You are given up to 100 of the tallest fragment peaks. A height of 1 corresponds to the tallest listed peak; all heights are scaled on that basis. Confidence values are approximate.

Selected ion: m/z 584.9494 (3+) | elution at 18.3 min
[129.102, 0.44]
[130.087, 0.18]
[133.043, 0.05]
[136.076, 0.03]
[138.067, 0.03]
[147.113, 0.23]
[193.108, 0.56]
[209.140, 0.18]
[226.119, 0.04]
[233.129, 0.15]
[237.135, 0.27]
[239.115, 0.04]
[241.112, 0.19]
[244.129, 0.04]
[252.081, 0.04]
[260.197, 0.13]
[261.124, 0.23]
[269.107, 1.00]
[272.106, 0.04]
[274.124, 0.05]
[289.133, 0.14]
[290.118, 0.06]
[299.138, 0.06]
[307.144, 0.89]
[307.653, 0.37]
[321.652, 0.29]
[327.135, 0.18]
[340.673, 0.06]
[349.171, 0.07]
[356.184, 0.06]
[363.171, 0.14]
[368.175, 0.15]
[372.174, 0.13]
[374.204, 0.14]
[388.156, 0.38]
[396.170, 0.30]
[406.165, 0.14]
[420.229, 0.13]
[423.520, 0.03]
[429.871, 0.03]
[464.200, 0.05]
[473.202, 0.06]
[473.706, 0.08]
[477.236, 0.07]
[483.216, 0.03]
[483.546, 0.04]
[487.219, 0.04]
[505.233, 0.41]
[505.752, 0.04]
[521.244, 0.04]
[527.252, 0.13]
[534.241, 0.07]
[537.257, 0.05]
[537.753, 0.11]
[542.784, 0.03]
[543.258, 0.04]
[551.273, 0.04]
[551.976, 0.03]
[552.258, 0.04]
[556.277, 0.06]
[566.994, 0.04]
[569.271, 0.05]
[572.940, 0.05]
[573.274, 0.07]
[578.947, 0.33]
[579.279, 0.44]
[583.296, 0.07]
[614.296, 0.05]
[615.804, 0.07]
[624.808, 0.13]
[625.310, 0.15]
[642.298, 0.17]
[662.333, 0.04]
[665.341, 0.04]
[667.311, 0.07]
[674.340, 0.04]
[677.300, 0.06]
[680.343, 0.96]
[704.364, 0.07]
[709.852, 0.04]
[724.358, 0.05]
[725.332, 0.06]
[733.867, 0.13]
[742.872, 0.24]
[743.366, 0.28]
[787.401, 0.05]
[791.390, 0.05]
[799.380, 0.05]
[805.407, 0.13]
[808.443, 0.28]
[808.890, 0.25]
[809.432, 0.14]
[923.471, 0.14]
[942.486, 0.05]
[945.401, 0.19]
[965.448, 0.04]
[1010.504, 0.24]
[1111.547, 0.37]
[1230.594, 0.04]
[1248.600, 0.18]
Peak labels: {"147.113": "y1", "307.144": "y2", "420.229": "y3", "583.296": "y4", "680.343": "y5", "340.673": "y5++", "808.443": "y6", "923.471": "y7", "1010.504": "y8", "505.752": "y8++", "1111.547": "y9", "556.277": "y9++", "1248.600": "y10", "624.808": "y10++", "674.340": "y11++", "742.872": "y12++", "269.107": "b2", "406.165": "b3", "505.233": "b4", "642.298": "b5", "321.652": "b5++", "372.174": "b6++", "945.401": "b8", "473.202": "b8++", "537.257": "b9++", "667.311": "b11++", "129.102": "y1-H2O", "130.087": "y1-NH3", "289.133": "y2-H2O", "290.118": "y2-NH3", "1230.594": "y10-H2O", "615.804": "y10-H2O++", "665.341": "y11-H2O++", "733.867": "y12-H2O++", "799.380": "y13-H2O++", "388.156": "b3-H2O", "487.219": "b4-H2O", "725.332": "b6-H2O", "363.171": "b6-H2O++", "464.200": "b8-H2O++", "241.112": "a2", "477.236": "a4", "614.296": "a5", "578.947": "prec-H2O+++", "579.279": "prec-NH3+++", "209.140": "internal HV-CO", "233.129": "internal PY-CO", "237.135": "internal HV", "239.115": "internal HT", "244.129": "internal DK", "261.124": "internal PY", "274.124": "internal IC[+57.0215]", "368.175": "internal MHV", "534.241": "internal PYIC[+57.0215]", "133.043": "imm(C(cam))", "136.076": "imm(Y)", "625.310": "y10++ isotope"}
Potential peptides:
1) HMHVHTSDKPYIC[+57.0215]K (90%)
2) HMHVHTSDKPYLC[+57.0215]K (10%)
Leucine and isoleucine cannot be told apart here.
Modified residues: carbamidomethylation on C13
Monoisotopic mass: 1751.8236 Da
Error: +1.6 ppm
Bond coverage: 12 of 13

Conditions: The analysed material came from Homo sapiens. Digestion of the proteins employed trypsin. The method of fragmentation was HCD.